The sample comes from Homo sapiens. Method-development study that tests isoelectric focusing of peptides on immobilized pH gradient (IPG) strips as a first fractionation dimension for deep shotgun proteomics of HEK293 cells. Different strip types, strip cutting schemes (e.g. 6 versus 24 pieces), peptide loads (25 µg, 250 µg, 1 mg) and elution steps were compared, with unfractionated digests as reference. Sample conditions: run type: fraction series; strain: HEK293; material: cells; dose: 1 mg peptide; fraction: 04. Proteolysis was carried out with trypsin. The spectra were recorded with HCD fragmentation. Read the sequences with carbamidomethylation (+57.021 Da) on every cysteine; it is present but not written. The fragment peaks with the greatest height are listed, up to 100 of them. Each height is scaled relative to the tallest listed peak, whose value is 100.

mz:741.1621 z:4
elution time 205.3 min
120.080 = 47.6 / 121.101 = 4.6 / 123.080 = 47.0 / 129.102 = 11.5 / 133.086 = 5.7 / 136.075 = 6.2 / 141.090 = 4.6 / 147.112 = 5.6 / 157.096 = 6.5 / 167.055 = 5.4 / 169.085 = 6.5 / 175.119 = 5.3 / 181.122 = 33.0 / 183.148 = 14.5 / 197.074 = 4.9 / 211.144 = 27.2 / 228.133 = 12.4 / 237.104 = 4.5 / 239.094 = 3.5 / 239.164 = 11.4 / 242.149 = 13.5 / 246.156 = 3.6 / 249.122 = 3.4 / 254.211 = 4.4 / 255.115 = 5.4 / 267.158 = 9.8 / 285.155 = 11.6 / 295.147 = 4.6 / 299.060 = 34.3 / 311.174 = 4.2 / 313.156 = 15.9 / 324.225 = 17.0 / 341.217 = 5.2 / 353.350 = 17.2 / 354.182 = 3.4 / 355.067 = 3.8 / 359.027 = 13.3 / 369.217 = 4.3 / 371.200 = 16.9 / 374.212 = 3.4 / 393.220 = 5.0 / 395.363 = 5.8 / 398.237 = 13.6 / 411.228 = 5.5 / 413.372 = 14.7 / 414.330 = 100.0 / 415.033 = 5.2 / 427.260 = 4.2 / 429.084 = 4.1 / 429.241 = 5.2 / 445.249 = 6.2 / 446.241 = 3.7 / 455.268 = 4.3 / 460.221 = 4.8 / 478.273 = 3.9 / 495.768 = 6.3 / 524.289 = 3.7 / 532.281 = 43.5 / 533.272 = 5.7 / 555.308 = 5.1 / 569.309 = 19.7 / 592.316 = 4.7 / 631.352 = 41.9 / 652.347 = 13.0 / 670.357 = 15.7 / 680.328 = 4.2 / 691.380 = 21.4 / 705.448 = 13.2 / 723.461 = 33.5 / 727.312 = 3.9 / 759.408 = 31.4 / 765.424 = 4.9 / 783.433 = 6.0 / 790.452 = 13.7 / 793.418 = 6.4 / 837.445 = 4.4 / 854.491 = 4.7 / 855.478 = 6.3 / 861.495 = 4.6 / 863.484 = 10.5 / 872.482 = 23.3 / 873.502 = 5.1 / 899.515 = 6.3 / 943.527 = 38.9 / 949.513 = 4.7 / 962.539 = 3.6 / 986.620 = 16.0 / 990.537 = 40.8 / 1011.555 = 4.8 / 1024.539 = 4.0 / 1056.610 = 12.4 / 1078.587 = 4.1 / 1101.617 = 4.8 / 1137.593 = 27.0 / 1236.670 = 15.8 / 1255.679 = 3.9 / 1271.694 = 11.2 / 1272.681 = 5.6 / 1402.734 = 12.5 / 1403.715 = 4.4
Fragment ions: immonium F at 120.080; y5 at 532.281; y6 at 631.352; b9 at 990.537; y9 at 943.527; y7 at 759.408; PL internal at 211.144; b10 at 1137.593; y8 at 872.482; b6 at 691.380; b10 2+ at 569.309; PLI internal at 324.225; y7-H2O 2+ at 371.200; b11 at 1236.670; PL-CO internal at 183.148; b7 at 790.452; IQ internal at 242.149; y13 at 1402.734; y10 at 1056.610; b2 at 228.133; y12 at 1271.694; y16 2+ at 863.484; y8-NH3 at 855.478; b9 2+ at 495.768; y4 at 445.249; y1 at 175.119; b3 at 341.217; IMNT internal at 460.221; y8-H2O at 854.491; b5 at 592.316; b8 at 861.495; b15-NH3 2+ at 837.445; PLIM internal at 455.268; b4 at 478.273; y2 at 246.156; a9 at 962.539; y3 at 374.212
Top hit: LNIHNVVAEFVPLIMNTIAIQVSAQAR
Estimated confidence: 99%
Modified residues: none
Molecular formula: C133H221N37O37S
Calculated mass: 2960.6270 Da
Bonds covered: 22 of 26
Probable second peptide in the scan: HNLSEVLLATMNILFTQFK (3+, m/z 740.40): y1 at 147.112; y5 at 670.357; b6 at 680.328; y6 at 783.433; b7 at 793.418; b10 at 1078.587